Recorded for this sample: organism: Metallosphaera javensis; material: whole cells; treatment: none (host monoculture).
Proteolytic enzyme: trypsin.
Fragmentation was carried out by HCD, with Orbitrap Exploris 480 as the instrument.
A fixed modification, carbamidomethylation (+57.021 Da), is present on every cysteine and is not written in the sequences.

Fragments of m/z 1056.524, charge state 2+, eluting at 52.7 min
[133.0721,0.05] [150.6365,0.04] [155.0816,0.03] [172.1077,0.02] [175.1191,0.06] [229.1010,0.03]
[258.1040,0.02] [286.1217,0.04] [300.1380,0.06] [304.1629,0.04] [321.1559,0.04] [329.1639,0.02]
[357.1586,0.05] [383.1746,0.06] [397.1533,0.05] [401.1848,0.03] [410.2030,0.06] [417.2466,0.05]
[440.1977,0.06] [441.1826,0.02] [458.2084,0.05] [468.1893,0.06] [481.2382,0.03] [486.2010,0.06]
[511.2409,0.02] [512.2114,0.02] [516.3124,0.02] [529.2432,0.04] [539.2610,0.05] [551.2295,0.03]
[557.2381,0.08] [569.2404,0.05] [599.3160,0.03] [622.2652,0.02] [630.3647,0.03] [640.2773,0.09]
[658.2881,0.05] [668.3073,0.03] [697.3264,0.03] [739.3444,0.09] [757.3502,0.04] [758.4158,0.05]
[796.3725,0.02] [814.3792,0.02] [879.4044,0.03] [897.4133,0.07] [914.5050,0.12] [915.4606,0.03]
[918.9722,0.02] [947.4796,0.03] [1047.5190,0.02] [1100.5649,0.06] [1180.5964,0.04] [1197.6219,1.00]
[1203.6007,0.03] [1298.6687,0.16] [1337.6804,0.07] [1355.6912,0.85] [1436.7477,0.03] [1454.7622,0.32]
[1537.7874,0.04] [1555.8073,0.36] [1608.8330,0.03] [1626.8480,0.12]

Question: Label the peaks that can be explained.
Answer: {"y1": 175.12, "y2": 304.16, "y3": 417.25, "y4": 516.31, "y5": 630.36, "y6": 758.42, "y8": 914.51, "y10": 1100.56, "y11": 1197.62, "y11(2+)": 599.32, "y12": 1298.67, "y13": 1355.69, "y14": 1454.76, "y15": 1555.81, "y16": 1626.85, "b3": 258.10, "b5": 486.20, "b6": 557.24, "b7": 658.29, "b8": 757.35, "b9": 814.38, "y11-NH3": 1180.60, "y13-H2O": 1337.68, "y14-H2O": 1436.75, "y15-H2O": 1537.79, "y16-H2O": 1608.83, "y18-H2O(2+)": 918.97, "y19-H2O(2+)": 947.48, "b5-H2O": 468.19, "b7-H2O": 640.28, "b8-H2O": 739.34, "b9-H2O": 796.37, "b10-H2O": 897.41, "a5": 458.21, "a6": 529.24, "prec-H2O(2+)": 1047.52, "int(GP)": 155.08, "int(PM)": 229.10, "int(GPM)": 286.12, "int(PMA)": 300.14, "int(GPMA)": 357.16, "int(PMAT)": 401.18}

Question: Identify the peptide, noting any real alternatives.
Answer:
#1 AEGPMATVGTPGEGVQNVIER: very high, 99%

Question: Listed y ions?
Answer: y1, y2, y3, y4, y5, y6, y8, y10, y11, y12, y13, y14, y15 and y16.

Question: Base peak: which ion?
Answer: The peak at m/z 1197.6219 is the ion y11, which here means the last 11 residues (PGEGVQNVIER), charge 1+.

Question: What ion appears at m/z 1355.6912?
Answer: The ion at m/z 1355.6912 is y13, corresponding to the last 13 residues (GTPGEGVQNVIER), charge 1+.

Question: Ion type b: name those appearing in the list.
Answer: b3, b5, b6, b7, b8 and b9.